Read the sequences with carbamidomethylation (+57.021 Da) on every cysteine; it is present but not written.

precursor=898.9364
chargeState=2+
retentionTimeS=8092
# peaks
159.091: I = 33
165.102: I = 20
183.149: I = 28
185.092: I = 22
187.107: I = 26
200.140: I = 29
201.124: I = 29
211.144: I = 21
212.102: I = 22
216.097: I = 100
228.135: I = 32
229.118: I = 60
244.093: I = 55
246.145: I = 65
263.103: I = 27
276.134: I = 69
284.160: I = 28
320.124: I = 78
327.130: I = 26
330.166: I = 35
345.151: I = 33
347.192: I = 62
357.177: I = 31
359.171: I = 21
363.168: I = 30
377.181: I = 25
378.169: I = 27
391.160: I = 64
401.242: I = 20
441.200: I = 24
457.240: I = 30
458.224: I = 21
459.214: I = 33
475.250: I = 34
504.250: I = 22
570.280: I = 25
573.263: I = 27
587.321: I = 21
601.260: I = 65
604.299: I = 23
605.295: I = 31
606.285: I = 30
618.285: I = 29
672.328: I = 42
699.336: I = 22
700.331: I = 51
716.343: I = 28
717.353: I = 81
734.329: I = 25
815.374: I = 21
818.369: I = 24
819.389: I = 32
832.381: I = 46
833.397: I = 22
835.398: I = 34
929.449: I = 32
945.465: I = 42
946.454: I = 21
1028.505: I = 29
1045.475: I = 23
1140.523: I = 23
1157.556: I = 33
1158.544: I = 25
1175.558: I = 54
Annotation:
m/z 216.097: int TN
m/z 228.135: y2-H2O+
m/z 229.118: y2-NH3+
m/z 244.093: int DGA
m/z 246.145: y2+
m/z 263.103: b2+
m/z 276.134: int FQ
m/z 320.124: b3+
m/z 330.166: y3-NH3+
m/z 347.192: y3+
m/z 357.177: int DGAL
m/z 359.171: int FQT-H2O
m/z 363.168: a4+
m/z 377.181: int FQT
m/z 391.160: b4+
m/z 457.240: y4-H2O+
m/z 458.224: y4-NH3+
m/z 475.250: y4+
m/z 601.260: b6-NH3+
m/z 605.295: y5-NH3+
m/z 618.285: b6+
m/z 700.331: b7-NH3+
m/z 717.353: b7+
m/z 734.329: y6-NH3+
m/z 832.381: b8+
m/z 945.465: b9+
m/z 1028.505: b10-H2O+
m/z 1175.558: b11+
Ranked matches:
- FDGALNVDLTEFQTNL (99%)
Theoretical neutral mass: 1795.8628 Da
Precursor mass error: -2.6 ppm
Intensity explained: 58%
Cleavages seen: 11 of 15
Precursor neutral mass: 1795.858 Da
Specificity: one end was not made by the enzyme
Order not fixed by the main ion series: F1-D2, L5-N6, T10-E11, N15-L16

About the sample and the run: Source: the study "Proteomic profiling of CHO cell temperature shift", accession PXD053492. organism=Cricetulus griseus. Sample details: strain: CHO-K1 (monoclonal antibody producing); material: cells; medium: SFM-II; treatment: 37 °C (no shift). Digested with trypsin. Peptides were fragmented with HCD and the spectra were recorded on Orbitrap Eclipse.